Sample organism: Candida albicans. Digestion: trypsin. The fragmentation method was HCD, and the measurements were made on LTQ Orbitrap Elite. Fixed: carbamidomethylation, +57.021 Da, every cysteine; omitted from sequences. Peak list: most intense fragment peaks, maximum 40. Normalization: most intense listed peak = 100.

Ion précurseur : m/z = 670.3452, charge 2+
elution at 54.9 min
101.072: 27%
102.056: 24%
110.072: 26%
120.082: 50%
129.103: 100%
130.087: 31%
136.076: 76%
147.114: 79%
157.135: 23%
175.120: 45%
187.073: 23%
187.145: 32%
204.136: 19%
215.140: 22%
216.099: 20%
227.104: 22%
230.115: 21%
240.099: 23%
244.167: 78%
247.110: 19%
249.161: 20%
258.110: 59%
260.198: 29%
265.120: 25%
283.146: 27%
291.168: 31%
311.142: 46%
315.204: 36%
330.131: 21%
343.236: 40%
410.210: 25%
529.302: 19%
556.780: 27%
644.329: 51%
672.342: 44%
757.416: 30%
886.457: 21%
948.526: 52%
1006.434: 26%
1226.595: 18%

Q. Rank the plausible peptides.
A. IGGPEELN(deam)GEPVK
Estimated probability: 99%
Also possible: nothing close

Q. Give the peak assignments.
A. 102.056 = imm E, 129.103 = y1-H2O, 130.087 = y1-NH3, 147.114 = y1, 343.236 = y3, 529.302 = y5, 556.780 = y10++, 644.329 = y6, 757.416 = y7, 886.457 = y8, 1226.595 = y12

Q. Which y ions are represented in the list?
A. y1, y3, y5, y6, y7, y8, y10 and y12.